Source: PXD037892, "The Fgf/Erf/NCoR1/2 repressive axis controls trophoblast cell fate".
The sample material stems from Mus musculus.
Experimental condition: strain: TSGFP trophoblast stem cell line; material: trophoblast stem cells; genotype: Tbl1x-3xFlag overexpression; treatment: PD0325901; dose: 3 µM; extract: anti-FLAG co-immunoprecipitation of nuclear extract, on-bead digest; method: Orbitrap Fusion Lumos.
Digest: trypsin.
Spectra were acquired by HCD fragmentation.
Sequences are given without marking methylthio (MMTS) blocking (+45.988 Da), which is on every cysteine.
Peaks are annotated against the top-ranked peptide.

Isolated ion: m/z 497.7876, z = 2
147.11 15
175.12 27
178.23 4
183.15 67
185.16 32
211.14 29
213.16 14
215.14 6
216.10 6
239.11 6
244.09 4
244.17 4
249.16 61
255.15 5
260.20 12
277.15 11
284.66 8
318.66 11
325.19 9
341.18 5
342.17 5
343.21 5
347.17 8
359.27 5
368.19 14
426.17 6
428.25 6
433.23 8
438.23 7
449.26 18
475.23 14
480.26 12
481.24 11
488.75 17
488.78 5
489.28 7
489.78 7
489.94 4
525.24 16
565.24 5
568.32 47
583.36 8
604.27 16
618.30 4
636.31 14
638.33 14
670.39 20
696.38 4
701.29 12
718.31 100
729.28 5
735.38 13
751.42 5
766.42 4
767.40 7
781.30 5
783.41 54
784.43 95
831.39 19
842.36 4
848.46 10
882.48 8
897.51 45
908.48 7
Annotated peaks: {"147.11": "y1 +K", "260.20": "y2 +L", "359.27": "y3 +V", "583.36": "y5 +SH", "670.39": "y6 +S", "784.43": "y7 +N", "897.51": "y8 +L", "449.26": "y8++", "211.14": "b2 +PL", "325.19": "b3 +N", "636.31": "b6 +SSH", "318.66": "b6++", "735.38": "b7 +V", "368.19": "b7++", "848.46": "b8 +L", "766.42": "y7-H2O", "767.40": "y7-NH3", "481.24": "b5-H2O", "618.30": "b6-H2O", "183.15": "a2", "488.78": "parent-H2O++", "185.16": "internal VL-CO", "213.16": "internal VL", "426.17": "internal NSSH"}
Best hit: PLNSSHVLK, 99%
Error: -0.1 ppm | Intensity explained: 45% | Bonds covered: 7 of 8 | From protein: LINE-1 type transposase domain-containing protein 1 (L1td1, Q587J6) | Protein positions: 133-141 | Taxon: Mus musculus | Order not shown by the fragments: S5-H6